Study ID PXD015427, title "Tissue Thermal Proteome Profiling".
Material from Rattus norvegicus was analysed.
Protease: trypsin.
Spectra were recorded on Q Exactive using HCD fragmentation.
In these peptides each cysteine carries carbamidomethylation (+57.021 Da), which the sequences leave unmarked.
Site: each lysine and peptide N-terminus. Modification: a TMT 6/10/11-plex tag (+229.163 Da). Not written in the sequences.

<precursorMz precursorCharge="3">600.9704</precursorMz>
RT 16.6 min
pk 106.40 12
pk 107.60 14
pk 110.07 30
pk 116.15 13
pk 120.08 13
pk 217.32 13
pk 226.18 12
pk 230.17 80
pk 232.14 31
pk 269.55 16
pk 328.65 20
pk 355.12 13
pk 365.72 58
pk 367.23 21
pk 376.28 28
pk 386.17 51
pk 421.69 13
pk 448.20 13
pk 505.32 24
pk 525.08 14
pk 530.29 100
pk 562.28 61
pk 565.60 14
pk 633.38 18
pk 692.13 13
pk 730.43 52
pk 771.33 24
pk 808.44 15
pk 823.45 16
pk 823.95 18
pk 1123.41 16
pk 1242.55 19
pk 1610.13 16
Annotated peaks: 376.28 = y1, 505.32 = y2, 633.38 = y3, 730.43 = y4, 365.72 = y4++, 367.23 = b1, 328.65 = b3++, 771.33 = b4, 386.17 = b4++, 421.69 = b5++, 110.07 = H immonium, 230.17 = cleaved tag
Likeliest peptide: HCEDAQTPQEK, 0.99
Formula: C69[13C]8H123N19[15N]2O26S
Mass error: +0.9 ppm
Explained intensity: 48%
Backbone bonds with an ion: 8 of 10
Residues whose order the peaks leave open: C2-E3, Q6-T7